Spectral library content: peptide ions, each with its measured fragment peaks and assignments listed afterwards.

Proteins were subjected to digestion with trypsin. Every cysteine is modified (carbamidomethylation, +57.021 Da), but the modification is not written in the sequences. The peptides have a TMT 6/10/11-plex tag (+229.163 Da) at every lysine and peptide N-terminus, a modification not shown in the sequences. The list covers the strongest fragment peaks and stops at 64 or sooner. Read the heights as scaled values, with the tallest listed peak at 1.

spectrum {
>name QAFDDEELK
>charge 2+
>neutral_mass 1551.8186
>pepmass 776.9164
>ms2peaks
[110.071,0.04]
[120.081,0.04] <imm. F>
[157.132,0.02]
[158.129,0.03]
[167.081,0.02]
[173.149,0.08]
[175.156,0.11]
[178.053,0.05]
[186.152,0.04]
[188.159,0.10]
[210.025,0.03]
[214.520,0.07]
[229.166,0.02]
[230.170,1.00] <tag ion>
[245.077,0.02] <int DE>
[247.196,0.08]
[248.180,0.16]
[330.233,0.29] <a1>
[358.228,0.56] <b1>
[374.118,0.02] <int DEE>
[375.273,0.02]
[376.275,0.46] <y1>
[401.270,0.09] <a2>
[429.265,0.33] <b2>
[489.358,0.33] <y2>
[546.380,0.02]
[548.338,0.07] <a3>
[572.323,0.04]
[576.333,0.13] <b3>
[593.361,0.02]
[600.390,0.03] <y3-H2O>
[618.401,0.13] <y3>
[673.367,0.03]
[691.360,0.34] <b4>
[709.371,0.02]
[729.434,0.06] <y4-H2O>
[734.399,0.02]
[747.443,0.30] <y4>
[753.915,0.02]
[767.910,0.06] <parent-H2O²⁺>
[768.404,0.10] <parent-NH3²⁺>
[789.358,0.02] <b5-NH3>
[806.386,0.39] <b5>
[858.454,0.02]
[862.469,0.26] <y5>
[907.432,0.04] <a6>
[935.428,0.12] <b6>
[977.496,0.09] <y6>
[1036.477,0.05] <a7>
[1064.469,0.21] <b7>
[1124.565,0.10] <y7>
[1149.562,0.03] <a8>
[1177.552,0.09] <b8>
[1194.572,0.02]
[1195.599,0.18] <y8>
[1305.643,0.02]
[1306.632,0.02]
[1323.663,0.04]
[1377.668,0.04]
[1378.676,0.05]
[1380.681,0.04]
[1394.696,0.07]
[1395.698,0.27]
[1398.705,0.15]
}
Reliability: very strong, 99%

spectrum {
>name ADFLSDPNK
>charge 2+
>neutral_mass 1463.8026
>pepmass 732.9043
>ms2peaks
[110.071,0.20]
[115.021,0.05]
[115.050,0.05]
[136.075,0.12]
[144.076,0.13]
[159.091,0.15]
[172.071,0.58]
[175.119,0.06]
[178.053,0.12]
[187.086,0.08]
[188.159,0.08]
[189.086,0.05]
[199.071,0.05]
[210.025,0.07]
[214.154,0.05]
[217.081,0.11]
[223.106,0.05]
[224.139,0.09]
[229.166,0.05]
[230.170,1.00] <tag ion>
[240.133,0.11]
[244.092,0.12]
[246.123,0.18]
[248.180,0.31]
[255.108,0.07]
[268.128,0.09]
[273.212,0.07] <a1>
[274.118,0.14]
[285.155,0.18]
[301.207,0.08] <b1>
[313.243,0.06]
[317.200,0.05]
[327.129,0.05] <int DPN>
[345.197,0.07]
[351.165,0.09]
[359.211,0.09]
[368.191,0.07]
[376.275,0.51] <y1>
[416.234,0.20] <b2>
[416.263,0.05]
[433.296,0.25]
[439.195,0.07]
[456.218,0.11]
[458.280,0.09]
[462.197,0.05]
[472.180,0.05]
[472.295,0.05]
[473.296,0.06] <y2-NH3>
[477.321,0.07]
[490.317,0.72] <y2>
[505.203,0.10]
[517.313,0.05]
[522.228,0.08]
[539.256,0.14]
[561.354,0.95]
[563.302,0.06] <b3>
[587.370,0.42] <y3>
[620.364,0.09]
[674.439,0.33]
[676.384,0.06] <b4>
[716.423,0.05]
[745.475,0.32]
[878.442,0.22] <b6>
[908.536,0.11]
}
Reliability: strong, 90%

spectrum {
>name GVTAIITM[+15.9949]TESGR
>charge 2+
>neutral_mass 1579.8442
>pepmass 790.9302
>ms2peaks
[112.087,0.02] <imm. R-NH3>
[124.087,0.06]
[158.092,0.05] <y1-NH3>
[175.119,0.07] <y1>
[178.053,0.03]
[188.159,0.02]
[210.025,0.02]
[230.170,0.20] <tag ion>
[232.140,0.03] <y2>
[248.180,0.03]
[259.197,0.02] <a1>
[287.191,0.12] <b1>
[302.145,0.04] <y3-NH3>
[319.172,0.12] <y3>
[358.265,0.12] <a2>
[373.181,0.02]
[376.275,0.08]
[386.260,0.11] <b2>
[393.233,0.02]
[434.278,0.02]
[442.247,0.06]
[443.282,0.04]
[448.214,0.05] <y4>
[459.312,0.02] <a3>
[470.758,0.07]
[487.307,0.09] <b3>
[513.303,0.02]
[515.302,0.04]
[530.351,0.04] <a4>
[532.237,0.02] <y5-NH3>
[540.334,0.02] <b4-H2O>
[549.263,0.04] <y5>
[557.231,0.02]
[558.344,0.20] <b4>
[606.283,0.14]
[632.299,0.02] <y6-CH4SO>
[643.433,0.10] <a5>
[644.345,0.04]
[671.428,0.24] <b5>
[690.305,0.03]
[728.486,0.03]
[732.414,0.04]
[733.346,0.04] <y7-CH4SO>
[736.917,0.09]
[749.924,0.07]
[758.929,1.00] <parent-CH4SO²⁺>
[763.417,0.02]
[783.420,0.03]
[784.512,0.12] <b6>
[846.428,0.06] <y8-CH4SO>
[857.565,0.02] <a7>
[867.548,0.02] <b7-H2O>
[885.561,0.06] <b7>
[959.513,0.04] <y9-CH4SO>
[968.594,0.02] <b8-CH4SO>
[1030.550,0.04] <y10-CH4SO>
[1131.598,0.08] <y11-CH4SO>
[1230.664,0.02] <y12-CH4SO>
[1287.694,0.03]
[1315.708,0.02]
[1342.707,0.02]
[1358.724,0.03]
[1359.727,0.13]
[1362.732,0.09]
}
Reliability: very strong, 99%

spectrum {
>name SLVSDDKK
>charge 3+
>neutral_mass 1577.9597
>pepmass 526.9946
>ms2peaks
[110.072,0.13]
[136.076,0.13]
[157.133,0.06]
[158.130,0.04]
[173.150,0.04]
[175.156,0.11]
[188.160,0.14]
[230.170,1.00] <tag ion>
[248.181,0.08]
[289.207,0.07] <a1>
[317.202,0.22] <b1>
[358.229,0.05]
[367.270,0.45] <y2²⁺>
[376.276,0.30] <y1>
[402.291,0.08] <a2>
[410.239,0.05]
[424.784,0.33] <y3²⁺>
[430.287,0.24] <b2>
[452.261,0.06]
[470.277,0.10]
[473.328,0.26]
[478.790,0.14]
[482.296,0.04] <y4²⁺>
[487.271,0.10]
[496.298,0.07]
[501.359,0.04] <a3>
[505.303,0.08]
[518.311,0.08]
[518.803,0.38]
[520.990,0.04] <parent-H2O³⁺>
[529.355,0.16] <b3>
[575.347,0.11] <y6²⁺>
[575.407,0.07]
[576.409,0.14]
[577.408,0.16]
[581.304,0.06]
[584.360,0.07]
[602.368,0.06]
[611.358,0.11]
[616.388,0.04] <b4>
[631.891,0.09] <y7²⁺>
[675.405,0.15]
[691.435,0.08]
[696.361,0.04]
[702.414,0.10]
[702.915,0.15]
[710.924,0.21]
[711.424,0.64]
[711.925,0.83]
[719.430,0.04]
[731.413,0.18] <b5>
[765.360,0.06]
[846.440,0.22] <b6>
[878.473,0.04]
[893.492,0.05]
[894.494,0.06]
[895.497,0.16]
[896.498,0.20]
[899.505,0.10]
[1050.620,0.05] <y5>
[1248.695,0.05]
[1262.713,0.06]
[1264.718,0.13]
[1266.714,0.13]
}
Reliability: very strong, 99%